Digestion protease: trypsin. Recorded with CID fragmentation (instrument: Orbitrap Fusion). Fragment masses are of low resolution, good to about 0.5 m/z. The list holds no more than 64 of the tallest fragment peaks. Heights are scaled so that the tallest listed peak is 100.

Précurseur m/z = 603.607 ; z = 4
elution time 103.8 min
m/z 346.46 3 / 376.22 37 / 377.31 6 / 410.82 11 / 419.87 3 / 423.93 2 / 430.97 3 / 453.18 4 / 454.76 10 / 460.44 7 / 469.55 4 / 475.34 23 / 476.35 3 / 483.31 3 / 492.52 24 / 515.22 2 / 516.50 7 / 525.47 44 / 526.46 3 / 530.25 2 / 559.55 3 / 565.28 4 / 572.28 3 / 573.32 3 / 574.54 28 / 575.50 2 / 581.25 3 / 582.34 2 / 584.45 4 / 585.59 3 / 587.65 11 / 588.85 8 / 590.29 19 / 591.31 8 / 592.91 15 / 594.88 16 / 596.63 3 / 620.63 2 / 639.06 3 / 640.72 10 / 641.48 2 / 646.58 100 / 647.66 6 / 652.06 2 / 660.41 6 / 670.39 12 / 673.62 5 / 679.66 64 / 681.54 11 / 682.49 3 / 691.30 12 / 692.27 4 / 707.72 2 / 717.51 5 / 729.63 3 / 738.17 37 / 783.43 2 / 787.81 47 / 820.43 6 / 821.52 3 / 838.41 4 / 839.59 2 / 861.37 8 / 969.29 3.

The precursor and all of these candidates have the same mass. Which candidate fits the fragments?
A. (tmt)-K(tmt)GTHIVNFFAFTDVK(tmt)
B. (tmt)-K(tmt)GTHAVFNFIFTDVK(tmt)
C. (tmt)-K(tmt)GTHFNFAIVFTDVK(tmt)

Answer C: (tmt)-K(tmt)GTHFNFAIVFTDVK(tmt). Match counts for b and y ions: 15 for A, 18 for B and 23 for C.

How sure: 99%
Matched peaks: y1 (376.22) | y2 (475.34) | y3 (590.29) | y4 (691.30) | y5 (838.41) | b8^2 (681.54) | b8^3 (454.76) | b9^2 (738.17) | b9^3 (492.52) | b10^2 (787.81) | b11^3 (574.54) | b13^3 (646.58) | b14^3 (679.66) | y5-H2O (820.43) | a3 (717.51) | b10^3 or y7^2 (525.47) | y1 iso1 (377.31) | y2 iso1 (476.35) | y3 iso1 (591.31) | y4 iso1 (692.27) | y5-H2O iso1 (821.52) | y5 iso1 (839.59)